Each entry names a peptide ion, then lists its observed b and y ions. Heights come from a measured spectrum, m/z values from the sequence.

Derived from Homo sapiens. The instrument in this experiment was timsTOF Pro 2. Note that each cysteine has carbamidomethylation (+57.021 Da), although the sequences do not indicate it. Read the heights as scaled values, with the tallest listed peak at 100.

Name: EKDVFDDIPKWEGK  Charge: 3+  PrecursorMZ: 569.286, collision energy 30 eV
```text
> 204.134(46) [y2]
> 258.145(43) [b2]
> 260.132(25) [y4 2+]
> 372.706(75) [y6 2+]
> 373.172(32) [b3]
> 472.240(16) [b4]
> 486.761(81) [y8 2+]
> 519.256(39) [y4]
> 544.275(41) [y9 2+]
> 617.809(96) [y10 2+]
> 647.351(44) [y5]
> 667.343(45) [y11 2+]
> 724.856(100) [y12 2+]
> 734.336(7) [b6]
> 744.404(97) [y6]
> 751.862(42) [b12 2+]
> 780.372(61) [b13 2+]
> 788.904(51) [y13 2+]
> 849.362(31) [b7]
> 857.488(24) [y7]
> 962.447(14) [b8]
> 972.515(27) [y8]
> 1087.542(35) [y9]
> 1234.610(19) [y10]
```

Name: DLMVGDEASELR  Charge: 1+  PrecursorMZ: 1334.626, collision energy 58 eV
```text
> 288.203(58) [y2]
> 575.315(65) [y5]
> 704.357(51) [y6]
> 819.384(42) [y7]
> 831.355(81) [b8]
> 876.406(58) [y8]
> 975.474(60) [y9]
> 1219.599(100) [y11]
```

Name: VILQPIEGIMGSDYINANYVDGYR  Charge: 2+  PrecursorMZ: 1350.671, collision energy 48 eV
```text
> 850.503(26) [b8]
> 886.405(67) [y7]
> 957.442(56) [y8]
> 1347.633(100) [y11]
> 1353.708(92) [b13]
```

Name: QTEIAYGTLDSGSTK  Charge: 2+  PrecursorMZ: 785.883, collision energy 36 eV
```text
> 230.114(30) [b2]
> 248.160(49) [y2]
> 359.156(38) [b3]
> 392.214(45) [y4]
> 472.240(46) [b4]
> 479.246(44) [y5]
> 543.277(23) [b5]
> 594.273(23) [y6]
> 706.341(28) [b6]
> 707.357(57) [y7]
> 763.362(21) [b7]
> 808.405(75) [y8]
> 864.410(16) [b8]
> 865.426(100) [y9]
> 977.494(24) [b9]
> 1028.490(54) [y10]
> 1092.521(13) [b10]
> 1099.527(49) [y11]
> 1212.611(25) [y12]
> 1323.606(37) [b13]
> 1341.653(21) [y13]
> 1424.654(14) [b14]
```

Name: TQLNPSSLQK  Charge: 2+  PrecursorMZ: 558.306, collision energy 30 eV
```text
> 275.171(32) [y2]
> 343.198(38) [b3]
> 457.241(7) [b4]
> 475.287(41) [y4]
> 562.320(29) [y5]
> 659.372(46) [y6]
> 728.357(11) [b7]
> 773.415(100) [y7]
> 886.499(49) [y8]
```

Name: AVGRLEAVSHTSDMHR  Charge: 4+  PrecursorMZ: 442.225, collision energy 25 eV
```text
> 312.178(30) [y2]
> 442.196(18) [y7 2+]
> 442.253(54) [b9 2+]
> 443.218(36) [y3]
> 485.712(47) [y8 2+]
> 558.245(26) [y4]
> 570.764(23) [y10 2+]
> 626.362(27) [b6]
> 635.286(24) [y11 2+]
> 645.277(41) [y5]
> 662.336(52) [b13 2+]
> 691.828(37) [y12 2+]
> 697.399(26) [b7]
> 746.325(100) [y6]
> 796.386(27) [b15 2+]
> 796.468(22) [b8]
> 883.384(29) [y7]
> 883.500(11) [b9]
> 970.416(6) [y8]
> 1140.521(12) [y10]
```

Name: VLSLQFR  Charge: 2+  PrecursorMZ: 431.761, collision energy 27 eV
```text
> 213.160(5) [b2]
> 322.187(9) [y2]
> 450.246(17) [y3]
> 563.330(13) [y4]
> 650.362(100) [y5]
> 763.446(23) [y6]
```

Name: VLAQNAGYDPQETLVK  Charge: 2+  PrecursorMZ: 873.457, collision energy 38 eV
```text
> 460.313(100) [y4]
> 526.298(30) [b5]
> 597.336(53) [b6]
> 814.467(53) [y7]
> 932.447(94) [b9]
> 1149.579(29) [y10]
> 1220.616(64) [y11]
```

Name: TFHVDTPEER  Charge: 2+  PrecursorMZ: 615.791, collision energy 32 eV
```text
> 304.162(60) [y2]
> 386.182(100) [b3]
> 485.251(75) [b4]
> 530.257(15) [y4]
> 631.305(68) [y5]
> 746.332(91) [y6]
> 845.400(94) [y7]
> 927.421(53) [b8]
> 982.459(65) [y8]
```

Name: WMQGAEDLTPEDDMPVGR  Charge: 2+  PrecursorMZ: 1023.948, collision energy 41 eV
```text
> 232.140(56) [y2]
> 318.127(52) [b2]
> 331.209(57) [y3]
> 428.262(63) [y4]
> 446.186(62) [b3]
> 503.207(42) [b4]
> 559.302(43) [y5]
> 574.244(70) [b5]
> 674.329(22) [y6]
> 703.287(86) [b6]
> 789.356(41) [y7]
> 818.314(37) [b7]
> 931.398(49) [b8]
> 1015.451(82) [y9]
> 1032.446(100) [b9]
> 1116.499(51) [y10]
> 1229.583(45) [y11]
> 1258.541(32) [b11]
> 1344.610(48) [y12]
> 1473.653(84) [y13]
> 1544.690(31) [y14]
> 1601.711(11) [y15]
```

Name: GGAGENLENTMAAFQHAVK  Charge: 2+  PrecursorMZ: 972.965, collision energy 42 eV
```text
> 317.218(82) [y3]
> 454.277(76) [y4]
> 582.336(32) [y5]
> 599.278(69) [b7]
> 728.321(76) [b8]
> 729.404(56) [y6]
> 800.441(79) [y7]
> 842.364(100) [b9]
> 871.478(76) [y8]
> 943.412(78) [b10]
> 1002.519(78) [y9]
> 1074.452(43) [b11]
> 1103.567(15) [y10]
> 1145.489(15) [b12]
> 1216.526(60) [b13]
> 1459.736(15) [y13]
```